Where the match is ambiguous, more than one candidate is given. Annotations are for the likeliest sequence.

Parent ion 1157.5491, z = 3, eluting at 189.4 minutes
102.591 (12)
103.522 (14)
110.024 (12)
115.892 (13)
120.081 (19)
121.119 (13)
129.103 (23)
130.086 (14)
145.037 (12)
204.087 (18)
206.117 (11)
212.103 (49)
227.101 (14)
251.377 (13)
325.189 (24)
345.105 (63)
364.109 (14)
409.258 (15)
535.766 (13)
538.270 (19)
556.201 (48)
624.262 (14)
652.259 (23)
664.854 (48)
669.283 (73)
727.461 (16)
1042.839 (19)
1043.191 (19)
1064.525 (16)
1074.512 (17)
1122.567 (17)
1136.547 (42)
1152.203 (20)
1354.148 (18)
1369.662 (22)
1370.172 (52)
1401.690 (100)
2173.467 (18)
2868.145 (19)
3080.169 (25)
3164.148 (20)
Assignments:
120.08 → imm(F)
129.10 → y(1)-H2O
130.09 → y(1)-NH3
325.19 → internal-PNL
345.11 → b(3)
556.20 → b(5)
652.26 → b(6)-NH3
664.85 → b(12) 2+
669.28 → b(6)
1401.69 → y(24) 2+
Call: DDNPNLPPLVRPEVDVM[+15.9949]C[+57.0215]TAFHDNEATFLK
Confidence in the match: 60%
Also possible: anything else [40%]

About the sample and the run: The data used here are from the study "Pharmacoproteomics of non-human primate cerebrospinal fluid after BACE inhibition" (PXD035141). Sample organism: Macaca mulatta. Sample conditions: material: cerebrospinal fluid. Protease used: trypsin. The mass spectrometer used was Q Exactive, with HCD as the fragmentation method.